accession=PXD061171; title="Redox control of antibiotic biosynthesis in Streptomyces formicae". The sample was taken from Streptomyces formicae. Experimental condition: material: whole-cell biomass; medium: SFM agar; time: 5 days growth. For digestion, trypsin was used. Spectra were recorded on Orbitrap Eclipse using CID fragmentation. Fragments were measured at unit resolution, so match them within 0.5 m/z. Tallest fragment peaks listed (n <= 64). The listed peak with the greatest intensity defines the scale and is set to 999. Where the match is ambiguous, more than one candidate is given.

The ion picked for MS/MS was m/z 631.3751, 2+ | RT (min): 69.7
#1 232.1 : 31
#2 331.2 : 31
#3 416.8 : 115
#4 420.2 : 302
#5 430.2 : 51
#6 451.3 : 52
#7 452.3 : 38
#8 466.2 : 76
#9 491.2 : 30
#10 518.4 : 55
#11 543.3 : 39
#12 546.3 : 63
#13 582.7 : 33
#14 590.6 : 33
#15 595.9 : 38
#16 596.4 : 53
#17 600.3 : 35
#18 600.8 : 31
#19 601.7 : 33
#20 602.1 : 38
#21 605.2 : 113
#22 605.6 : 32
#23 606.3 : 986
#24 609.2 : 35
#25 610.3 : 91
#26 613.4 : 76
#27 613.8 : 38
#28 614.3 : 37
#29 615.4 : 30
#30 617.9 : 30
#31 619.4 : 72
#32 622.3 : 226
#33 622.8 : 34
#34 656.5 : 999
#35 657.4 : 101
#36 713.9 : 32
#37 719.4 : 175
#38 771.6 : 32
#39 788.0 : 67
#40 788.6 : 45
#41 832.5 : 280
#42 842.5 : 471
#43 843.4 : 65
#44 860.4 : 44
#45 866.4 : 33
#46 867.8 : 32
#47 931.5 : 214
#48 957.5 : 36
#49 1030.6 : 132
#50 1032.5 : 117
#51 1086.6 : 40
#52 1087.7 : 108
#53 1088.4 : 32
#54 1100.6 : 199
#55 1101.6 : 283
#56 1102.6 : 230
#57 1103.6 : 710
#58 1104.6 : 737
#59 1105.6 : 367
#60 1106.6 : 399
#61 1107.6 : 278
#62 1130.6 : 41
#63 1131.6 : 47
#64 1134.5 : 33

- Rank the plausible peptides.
  (+304.21)-DADLLVVGR
Probability correct: 99%

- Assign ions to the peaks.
  232.1 [y2], 331.2 [y3], 420.2 [b1], 430.2 [y4], 491.2 [b2], 543.3 [y5], 606.3 [b3], 622.3 [precursor-H2O++], 656.5 [y6], 657.4 [y6 isotope], 719.4 [b4], 771.6 [y7], 832.5 [b5], 842.5 [y8], 843.4 [y8 isotope], 931.5 [b6], 1030.6 [b7], 1087.7 [b8]